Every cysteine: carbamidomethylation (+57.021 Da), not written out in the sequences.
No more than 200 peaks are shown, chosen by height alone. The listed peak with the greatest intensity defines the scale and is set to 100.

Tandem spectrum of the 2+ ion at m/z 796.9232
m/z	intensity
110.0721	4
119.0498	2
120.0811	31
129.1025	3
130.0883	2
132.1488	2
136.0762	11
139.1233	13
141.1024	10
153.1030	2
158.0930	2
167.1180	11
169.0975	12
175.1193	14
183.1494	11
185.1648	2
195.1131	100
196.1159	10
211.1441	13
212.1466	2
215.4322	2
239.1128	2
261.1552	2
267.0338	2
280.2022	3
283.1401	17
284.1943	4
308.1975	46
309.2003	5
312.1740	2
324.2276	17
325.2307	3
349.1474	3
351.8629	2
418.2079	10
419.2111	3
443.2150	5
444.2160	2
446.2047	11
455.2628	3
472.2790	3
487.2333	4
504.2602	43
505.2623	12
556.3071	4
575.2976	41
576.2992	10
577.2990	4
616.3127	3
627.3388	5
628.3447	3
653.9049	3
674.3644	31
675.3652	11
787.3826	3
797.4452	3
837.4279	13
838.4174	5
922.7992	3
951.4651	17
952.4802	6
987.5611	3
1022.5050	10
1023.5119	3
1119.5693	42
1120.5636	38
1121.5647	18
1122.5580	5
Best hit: (carb)-LGLFPANYVAPMTR, strong, 90%
Molecular formula: C73H113N19O19S
Calculated mass: 1591.8181 Da
Mass error: +8.6 ppm
Matched intensity: 55%
Bonds covered: 8 of 13
Source protein: GRB2-related adapter protein 2 (GRAP2, O75791)
Position in protein: 317-330
Protein's organism: Homo sapiens
Residues the ladder does not order: L1-F4, P11-T13
Matched peaks:
- 175.1193: y_1 +R
- 504.2602: y_4 +PMT
- 575.2976: y_5 +A
- 674.3644: y_6 +V
- 837.4279: y_7 +Y
- 951.4651: y_8 +N
- 1022.5050: y_9 +A
- 1119.5693: y_10 +P
- 158.0930: y_1-NH3
- 487.2333: y_4-NH3
- 129.1025: a_1
- 141.1024: internal PA-CO
- 169.0975: internal PA
- 283.1401: internal PAN
- 446.2047: internal PANY
- 616.3127: internal PANYVA
- 120.0811: F immonium
- 136.0762: Y immonium
- 505.2623: y_4 M+1
- 576.2992: y_5 M+1
- 577.2990: y_5 M+2
- 675.3652: y_6 M+1
- 1023.5119: y_9 M+1
- 1120.5636: y_10 M+1
- 1121.5647: y_10 M+2

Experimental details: Organism of origin: Homo sapiens. The protein sample was treated with trypsin for digestion. Dissociation method: HCD.